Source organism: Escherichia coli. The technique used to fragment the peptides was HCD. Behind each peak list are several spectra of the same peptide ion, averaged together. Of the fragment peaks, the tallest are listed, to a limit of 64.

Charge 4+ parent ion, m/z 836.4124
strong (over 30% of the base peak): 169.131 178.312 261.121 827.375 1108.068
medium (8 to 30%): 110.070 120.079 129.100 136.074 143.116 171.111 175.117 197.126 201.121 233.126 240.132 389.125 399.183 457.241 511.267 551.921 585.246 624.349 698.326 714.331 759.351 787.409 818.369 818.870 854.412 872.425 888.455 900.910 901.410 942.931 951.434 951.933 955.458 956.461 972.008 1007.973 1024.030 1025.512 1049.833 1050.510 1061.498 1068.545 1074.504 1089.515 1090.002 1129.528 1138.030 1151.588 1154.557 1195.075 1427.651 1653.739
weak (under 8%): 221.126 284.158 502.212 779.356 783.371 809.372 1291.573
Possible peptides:
#1 PVSDADIEKLPYITFPEGSEEHTYLHAQR	99%
Modified residues: none; Calculated mass: 3341.6204 Da; Explained intensity: 67%; Source protein: Pyruvate dehydrogenase E1 component (aceE, P0AFG8); Protein positions: 428-456; Taxon: Escherichia coli
Peak identities:
ion	m/z
y1 +R	175.117
y4 +HAQ	511.267
y5 +L	624.349
y6 +Y	787.409
y7 +T	888.455
y8 +H	1025.512
y9 +E	1154.557
y12 +GSE	1427.651
y12^2	714.331
y14 +PE	1653.739
y14^3	551.921
y15^2 +F	900.910
y16^2 +T	951.434
y17^2 +I	1007.973
y18^2 +Y	1089.515
y19^2 +P	1138.030
b2 +PV	197.126
b3 +S	284.158
b4 +D	399.183
b6 +AD	585.246
b7 +I	698.326
b8 +E	827.375
b9 +K	955.458
b10 +L	1068.545
y14-H2O^2	818.369
y14-NH3^2	818.870
y19-NH3^2	1129.528
a2	169.131
internal-PY-CO	233.126
internal-PY	261.121
internal-SDAD	389.125
immonium H	110.070
immonium F	120.079
immonium Y	136.074
y15^2 13C	901.410
y16^2 13C	951.933
b9 13C	956.461
y18^2 13C	1090.002